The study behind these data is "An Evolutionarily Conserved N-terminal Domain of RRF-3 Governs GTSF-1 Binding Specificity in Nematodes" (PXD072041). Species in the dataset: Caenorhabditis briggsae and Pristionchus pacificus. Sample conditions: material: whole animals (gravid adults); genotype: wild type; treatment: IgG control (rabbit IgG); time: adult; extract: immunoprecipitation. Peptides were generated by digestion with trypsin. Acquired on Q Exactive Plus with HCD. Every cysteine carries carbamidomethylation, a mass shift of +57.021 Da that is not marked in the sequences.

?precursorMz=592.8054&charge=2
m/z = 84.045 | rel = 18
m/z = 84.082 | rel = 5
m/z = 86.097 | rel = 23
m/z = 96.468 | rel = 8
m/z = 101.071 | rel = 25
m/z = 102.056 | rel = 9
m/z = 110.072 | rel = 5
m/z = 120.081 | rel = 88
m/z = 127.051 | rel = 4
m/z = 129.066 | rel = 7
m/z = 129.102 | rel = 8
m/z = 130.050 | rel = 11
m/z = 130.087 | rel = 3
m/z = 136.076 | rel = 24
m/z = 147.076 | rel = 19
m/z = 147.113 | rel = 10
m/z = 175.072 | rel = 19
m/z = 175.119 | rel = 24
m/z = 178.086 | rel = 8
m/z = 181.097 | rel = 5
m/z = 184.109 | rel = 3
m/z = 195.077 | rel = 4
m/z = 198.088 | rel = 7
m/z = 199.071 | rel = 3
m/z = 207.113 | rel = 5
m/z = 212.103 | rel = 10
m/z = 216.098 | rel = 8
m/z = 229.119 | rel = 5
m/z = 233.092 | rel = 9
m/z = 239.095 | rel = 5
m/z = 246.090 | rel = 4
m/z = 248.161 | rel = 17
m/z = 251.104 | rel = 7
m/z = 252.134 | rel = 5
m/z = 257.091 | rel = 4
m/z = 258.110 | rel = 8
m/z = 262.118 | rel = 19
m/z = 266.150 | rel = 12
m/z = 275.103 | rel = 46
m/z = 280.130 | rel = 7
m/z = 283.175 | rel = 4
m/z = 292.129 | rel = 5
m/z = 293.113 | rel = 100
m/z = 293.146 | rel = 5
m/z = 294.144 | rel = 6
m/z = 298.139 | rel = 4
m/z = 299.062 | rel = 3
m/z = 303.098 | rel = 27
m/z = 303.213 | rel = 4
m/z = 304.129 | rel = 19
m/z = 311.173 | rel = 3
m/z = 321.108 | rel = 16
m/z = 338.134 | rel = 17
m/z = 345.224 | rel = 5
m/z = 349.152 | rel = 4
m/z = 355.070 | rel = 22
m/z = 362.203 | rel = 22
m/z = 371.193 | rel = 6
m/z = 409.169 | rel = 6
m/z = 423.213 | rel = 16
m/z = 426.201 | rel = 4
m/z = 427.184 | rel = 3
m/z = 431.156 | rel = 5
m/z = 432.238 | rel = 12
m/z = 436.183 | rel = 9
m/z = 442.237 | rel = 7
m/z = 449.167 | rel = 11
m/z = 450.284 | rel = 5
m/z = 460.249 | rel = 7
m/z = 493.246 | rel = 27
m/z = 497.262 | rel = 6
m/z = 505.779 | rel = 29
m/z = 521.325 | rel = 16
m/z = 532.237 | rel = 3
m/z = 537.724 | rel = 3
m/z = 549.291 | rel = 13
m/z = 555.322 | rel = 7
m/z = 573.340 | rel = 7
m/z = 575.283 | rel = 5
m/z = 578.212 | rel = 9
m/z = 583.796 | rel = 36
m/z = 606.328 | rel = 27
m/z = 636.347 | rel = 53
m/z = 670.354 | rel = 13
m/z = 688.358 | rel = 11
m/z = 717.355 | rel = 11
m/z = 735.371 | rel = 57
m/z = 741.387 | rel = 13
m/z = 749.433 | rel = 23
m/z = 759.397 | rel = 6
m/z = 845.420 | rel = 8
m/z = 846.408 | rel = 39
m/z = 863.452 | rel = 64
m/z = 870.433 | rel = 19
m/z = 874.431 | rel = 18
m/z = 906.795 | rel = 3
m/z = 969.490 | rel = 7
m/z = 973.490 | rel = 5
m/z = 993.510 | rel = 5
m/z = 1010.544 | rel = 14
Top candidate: SSFNLDAFKR
Certainty: 0.99
PTMs: none | Formula: C53H81N15O16 | Monoisotopic mass: 1183.5986 Da | Error: -2.0 ppm | Intensity explained: 30% | Bond coverage: 9 of 9 | From protein: eEF-1B gamma (WBGene00099931, A0A2A6CSP6) | Order not fixed by the main ion series: none
Labelled peaks: y(1) +R = 175.12; y(2) +K = 303.21; y(3) +F = 450.28; y(4) +A = 521.33; y(5) +D = 636.35; y(6) +L = 749.43; y(7)^2 +N = 432.24; y(8) +F = 1010.54; y(8)^2 = 505.78; y(9)^2 +S = 549.29; b(2) +SS = 175.07; b(4) +FN = 436.18; y(8)-NH3 = 993.51; y(8)-NH3^2 = 497.26; b(3)-H2O = 304.13; b(5)-NH3 = 532.24; a(2) = 147.08; a(3) = 294.14; precursor-H2O^2 = 583.80; internal-SFN = 349.15; immonium K-NH3 = 84.08; immonium L/I = 86.10; immonium F = 120.08